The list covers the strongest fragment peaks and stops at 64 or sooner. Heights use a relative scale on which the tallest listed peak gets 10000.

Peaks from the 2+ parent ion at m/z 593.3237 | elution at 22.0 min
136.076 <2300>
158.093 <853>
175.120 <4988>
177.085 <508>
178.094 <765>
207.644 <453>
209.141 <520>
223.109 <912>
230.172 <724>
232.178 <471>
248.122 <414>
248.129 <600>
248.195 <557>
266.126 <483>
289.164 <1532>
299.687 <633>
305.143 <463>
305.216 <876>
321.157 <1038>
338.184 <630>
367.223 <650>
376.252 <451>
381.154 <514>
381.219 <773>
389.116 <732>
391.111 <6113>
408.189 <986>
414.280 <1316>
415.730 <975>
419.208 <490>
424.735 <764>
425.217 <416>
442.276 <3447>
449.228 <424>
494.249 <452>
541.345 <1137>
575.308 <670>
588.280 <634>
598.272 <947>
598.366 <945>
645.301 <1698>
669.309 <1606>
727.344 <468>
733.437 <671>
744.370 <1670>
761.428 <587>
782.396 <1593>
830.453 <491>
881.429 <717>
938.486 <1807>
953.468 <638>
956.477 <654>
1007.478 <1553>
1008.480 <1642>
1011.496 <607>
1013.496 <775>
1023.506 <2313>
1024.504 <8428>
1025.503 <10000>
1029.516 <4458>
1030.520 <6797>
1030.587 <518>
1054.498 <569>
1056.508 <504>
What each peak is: 175.120 [y1+ +R]; 338.184 [y2+ +Y]; 425.217 [y3+ +S]; 588.280 [y4+ +Y]; 645.301 [y5+ +G]; 744.370 [y6+ +V]; 442.276 [b1+ +(+304.21)-H]; 541.345 [b2+ +V]; 598.366 [b3+ +G]; 761.428 [b4+ +Y]; 381.219 [b4++]; 424.735 [b5++ +S]; 158.093 [y1-NH3+]; 321.157 [y2-NH3+]; 408.189 [y3-NH3+]; 727.344 [y6-NH3+]; 830.453 [b5-H2O+]; 415.730 [b5-H2O++]; 414.280 [a1+]; 733.437 [a4+]; 136.076 [Y immonium]; 305.216 [cleaved tag]
Peptide call: (+304.21)-HVGYSYR
How sure: very high
Chemical formula: C48[13C]7H81N13[15N]2O14 | Error: +5.5 ppm | From protein: Glutamate receptor 1 (Gria1, P23818) | Location: 449-455 | Organism: Mus musculus | Measured neutral mass: 1184.633 Da | Residues whose order the peaks leave open: none

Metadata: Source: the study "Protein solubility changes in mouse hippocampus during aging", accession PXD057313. The sample derives from Mus musculus. Conditions of this sample: run type: fraction series; material: hippocampus; fraction: 40. Proteins were proteolysed with trypsin. Peptides were fragmented with HCD and the spectra were recorded on Orbitrap Exploris 480.